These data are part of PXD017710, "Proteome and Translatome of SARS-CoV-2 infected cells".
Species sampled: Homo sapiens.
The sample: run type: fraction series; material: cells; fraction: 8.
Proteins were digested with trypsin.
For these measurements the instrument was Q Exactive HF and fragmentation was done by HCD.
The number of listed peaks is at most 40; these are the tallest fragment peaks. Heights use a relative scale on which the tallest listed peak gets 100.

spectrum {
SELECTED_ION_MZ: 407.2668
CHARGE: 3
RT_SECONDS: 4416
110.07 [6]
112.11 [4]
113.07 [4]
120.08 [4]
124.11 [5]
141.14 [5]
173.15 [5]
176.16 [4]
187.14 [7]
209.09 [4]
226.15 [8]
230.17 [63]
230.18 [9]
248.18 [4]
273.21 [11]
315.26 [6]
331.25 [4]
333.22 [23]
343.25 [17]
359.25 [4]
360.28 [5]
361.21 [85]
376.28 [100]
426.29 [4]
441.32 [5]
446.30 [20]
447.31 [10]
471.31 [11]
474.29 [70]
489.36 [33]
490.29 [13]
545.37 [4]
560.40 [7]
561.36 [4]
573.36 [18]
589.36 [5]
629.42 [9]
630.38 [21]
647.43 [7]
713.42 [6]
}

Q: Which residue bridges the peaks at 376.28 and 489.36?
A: Measured gap 113.08 versus residue mass 113.08: a match to leucine or isoleucine (L/I).

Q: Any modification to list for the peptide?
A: Yes, it bears a TMT 6/10/11-plex tag on the N-terminus and a TMT 6/10/11-plex tag on K7.

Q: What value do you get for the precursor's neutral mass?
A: First m/z − 1.00728, then × 3: 1218.779 Da.

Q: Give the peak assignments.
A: {"y1": 376.28, "y2": 489.36, "y4": 647.43, "b1": 361.21, "b2": 474.29, "b3": 573.36, "b4": 630.38, "y1-NH3": 359.25, "y4-H2O": 629.42, "b5-H2O": 713.42, "a1": 333.22, "a2": 446.30, "a3": 545.37, "whole tag": 230.17}

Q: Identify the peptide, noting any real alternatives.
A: (tmt)-MIVGTLK(tmt)
Confidence: near certain

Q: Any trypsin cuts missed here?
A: It has none.

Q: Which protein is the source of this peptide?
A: U6 snRNA-associated Sm-like protein LSm8 (LSM8, O95777), residues 22 to 28.

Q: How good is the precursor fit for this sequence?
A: The calculated m/z is 407.2665, so the error is +0.8 ppm.